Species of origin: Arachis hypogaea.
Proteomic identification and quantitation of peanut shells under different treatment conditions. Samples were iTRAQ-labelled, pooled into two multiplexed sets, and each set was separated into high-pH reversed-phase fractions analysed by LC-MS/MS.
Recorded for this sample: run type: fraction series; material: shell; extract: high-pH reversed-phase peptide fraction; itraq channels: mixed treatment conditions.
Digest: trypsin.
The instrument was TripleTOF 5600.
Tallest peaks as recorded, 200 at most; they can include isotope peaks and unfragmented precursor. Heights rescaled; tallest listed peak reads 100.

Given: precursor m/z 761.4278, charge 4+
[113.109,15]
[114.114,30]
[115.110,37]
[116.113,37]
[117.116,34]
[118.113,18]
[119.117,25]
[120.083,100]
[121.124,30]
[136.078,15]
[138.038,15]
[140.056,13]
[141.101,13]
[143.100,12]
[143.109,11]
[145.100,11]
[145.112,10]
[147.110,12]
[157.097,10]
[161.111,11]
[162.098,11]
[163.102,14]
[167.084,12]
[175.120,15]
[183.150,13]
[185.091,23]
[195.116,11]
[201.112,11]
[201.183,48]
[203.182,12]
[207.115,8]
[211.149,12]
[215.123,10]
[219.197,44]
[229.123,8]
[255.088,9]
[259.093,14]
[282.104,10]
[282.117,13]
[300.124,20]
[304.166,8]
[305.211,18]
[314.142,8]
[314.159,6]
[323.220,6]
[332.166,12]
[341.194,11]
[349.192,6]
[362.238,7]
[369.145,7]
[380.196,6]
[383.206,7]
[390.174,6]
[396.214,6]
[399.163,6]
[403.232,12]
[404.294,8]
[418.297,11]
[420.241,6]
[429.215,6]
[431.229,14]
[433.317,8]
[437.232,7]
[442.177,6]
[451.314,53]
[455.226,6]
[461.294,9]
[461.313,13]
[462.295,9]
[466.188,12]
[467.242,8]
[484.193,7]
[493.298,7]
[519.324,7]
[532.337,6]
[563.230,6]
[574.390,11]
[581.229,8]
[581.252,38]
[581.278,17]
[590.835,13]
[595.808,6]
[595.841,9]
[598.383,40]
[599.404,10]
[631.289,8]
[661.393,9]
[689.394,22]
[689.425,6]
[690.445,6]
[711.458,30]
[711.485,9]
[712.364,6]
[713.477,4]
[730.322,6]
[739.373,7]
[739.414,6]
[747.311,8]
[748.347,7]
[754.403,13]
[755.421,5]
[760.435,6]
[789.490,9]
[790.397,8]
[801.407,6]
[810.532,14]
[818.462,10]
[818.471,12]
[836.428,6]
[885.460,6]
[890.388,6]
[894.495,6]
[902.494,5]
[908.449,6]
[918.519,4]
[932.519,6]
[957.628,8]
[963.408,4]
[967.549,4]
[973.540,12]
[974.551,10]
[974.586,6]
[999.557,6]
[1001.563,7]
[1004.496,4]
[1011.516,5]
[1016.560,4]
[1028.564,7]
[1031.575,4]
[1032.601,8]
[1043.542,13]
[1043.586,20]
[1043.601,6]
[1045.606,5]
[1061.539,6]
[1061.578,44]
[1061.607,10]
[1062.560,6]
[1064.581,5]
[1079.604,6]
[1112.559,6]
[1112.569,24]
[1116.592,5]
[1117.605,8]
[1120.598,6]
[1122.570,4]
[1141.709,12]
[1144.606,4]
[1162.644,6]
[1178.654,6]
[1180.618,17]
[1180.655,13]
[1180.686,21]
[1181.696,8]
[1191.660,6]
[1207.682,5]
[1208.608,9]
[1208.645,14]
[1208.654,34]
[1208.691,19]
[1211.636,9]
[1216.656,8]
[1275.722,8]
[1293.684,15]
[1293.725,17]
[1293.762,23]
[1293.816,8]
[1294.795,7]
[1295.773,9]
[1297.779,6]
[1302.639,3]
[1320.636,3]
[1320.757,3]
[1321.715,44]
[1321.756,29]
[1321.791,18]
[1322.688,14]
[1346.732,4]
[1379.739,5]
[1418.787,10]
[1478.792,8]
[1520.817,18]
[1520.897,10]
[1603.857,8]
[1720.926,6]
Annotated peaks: 451.314 y1, 1061.578 b7, 598.383 y2, 581.252 internal PPSPSD, 116.113 reporter ion, 115.110 reporter ion, 117.116 reporter ion, 1208.654 b8, 711.458 y3, 114.114 reporter ion, 1321.756 b9, 119.117 reporter ion, 1043.586 b7-H2O, 305.211 tag ion, 118.113 reporter ion, 113.109 reporter ion, 810.532 y4, 431.229 internal PSFV, 1043.542 b17++, 461.313 b1, 1180.655 a8, 818.471 b4, 1141.709 y7, 1418.787 b10, 433.317 a1, 689.425 b3, 885.460 b14-NH3++, 755.421 y11-H2O++
Ranking: {"[iTRAQ8plex]-REVEVGSFLPPSPSDPSFVLFK[iTRAQ8plex]": "very high"}
Chemical formula: C128[13C]14H220N32[15N]2O39; Calculated mass: 3041.6687 Da; Mass error: +4.4 ppm; Share of listed intensity explained: 28%; Bond coverage: 13 of 21; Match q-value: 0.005; Measured neutral mass: 3041.682 Da; Cleavage: one end was not made by the enzyme; Residues whose order the peaks leave open: E2-V3, V5-S7, P11-D15, P16-S17